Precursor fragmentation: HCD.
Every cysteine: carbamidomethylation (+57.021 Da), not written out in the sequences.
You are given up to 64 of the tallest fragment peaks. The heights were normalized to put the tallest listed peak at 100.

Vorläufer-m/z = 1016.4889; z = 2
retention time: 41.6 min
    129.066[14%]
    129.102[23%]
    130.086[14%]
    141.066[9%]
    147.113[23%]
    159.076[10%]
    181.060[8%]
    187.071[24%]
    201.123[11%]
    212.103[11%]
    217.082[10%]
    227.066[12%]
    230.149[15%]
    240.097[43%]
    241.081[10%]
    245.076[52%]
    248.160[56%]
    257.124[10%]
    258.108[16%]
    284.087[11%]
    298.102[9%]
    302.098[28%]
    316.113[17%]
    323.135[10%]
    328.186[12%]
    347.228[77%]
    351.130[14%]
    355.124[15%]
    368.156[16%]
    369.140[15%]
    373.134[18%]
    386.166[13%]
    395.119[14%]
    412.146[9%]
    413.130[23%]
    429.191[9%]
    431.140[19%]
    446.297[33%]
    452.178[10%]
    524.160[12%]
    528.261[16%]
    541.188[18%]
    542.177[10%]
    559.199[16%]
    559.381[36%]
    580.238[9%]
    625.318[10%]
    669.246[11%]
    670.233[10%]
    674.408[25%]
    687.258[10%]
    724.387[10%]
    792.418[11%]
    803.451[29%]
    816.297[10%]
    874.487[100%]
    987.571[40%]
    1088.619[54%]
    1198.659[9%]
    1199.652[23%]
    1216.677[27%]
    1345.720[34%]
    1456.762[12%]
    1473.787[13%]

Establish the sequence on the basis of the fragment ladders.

The uncharged mass of the precursor at m/z 1016.4889 (2+) is 2030.963 Da.

Beginning at water plus a proton (19.018), read the y ions from the C-terminus:
y1 147.113: +128.095 = K
y2 248.160: +101.047 = T
y3 347.228: +99.068 = V
y4 446.297: +99.069 = V
y5 559.381: +113.084 = L/I
y6 674.408: +115.027 = D
y7 803.451: +129.043 = E
y8 874.487: +71.036 = A
y9 987.571: +113.084 = L/I
y10 1088.619: +101.048 = T
y11 1216.677: +128.058 = Q
y12 1345.720: +129.043 = E
y13 1473.787: +128.067 = Q
Difference between MH+ and the last y ion: 558.18 = an unassigned stretch

From a start of one proton (1.007), the b ions read from the N-terminal end:
b? 187.071: +186.064 = a gap that may be W, or A + D, or E + G (this step gives no order)
b? 302.098: +115.027 = D
b? 431.140: +129.042 = E
b? 559.199: +128.059 = Q
b? 687.258: +128.059 = Q
b? 816.297: +129.039 = E

That gives {186.064}DEQQEQTLAEDLVVTK; these steps do not settle the rest. Mass does not tell L from I, so L stands for either.

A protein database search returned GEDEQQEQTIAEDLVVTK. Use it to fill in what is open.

GE accounts for the 186.064 gap (calc. 186.064).
Its calculated mass is 2030.964 Da, and the precursor gives 2030.963.

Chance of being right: 99%
Peak annotations:
129.10: y(1)-H2O
130.09: y(1)-NH3
147.11: y(1)
159.08: a(2)
187.07: b(2)
201.12: int VT
217.08: int ED-CO
227.07: int ED-H2O
230.15: y(2)-H2O
240.10: int EQ-H2O
245.08: int ED
248.16: y(2)
257.12: int QQ
258.11: int EQ
284.09: b(3)-H2O
298.10: int AED-H2O
302.10: b(3)
316.11: int AED
328.19: int DLV
347.23: y(3)
355.12: int DEQ-H2O
368.16: int EQQ-H2O
373.13: int DEQ
386.17: int EQQ
413.13: b(4)-H2O
431.14: b(4)
446.30: y(4)
541.19: b(5)-H2O
542.18: b(5)-NH3
559.20: b(5)
559.38: y(5)
669.25: b(6)-H2O
670.23: b(6)-NH3
674.41: y(6)
687.26: b(6)
792.42: y(14)-H2O 2+
803.45: y(7)
816.30: b(7)
874.49: y(8)
987.57: y(9)
1088.62: y(10)
1198.66: y(11)-H2O
1199.65: y(11)-NH3
1216.68: y(11)
1345.72: y(12)
1456.76: y(13)-NH3
1473.79: y(13)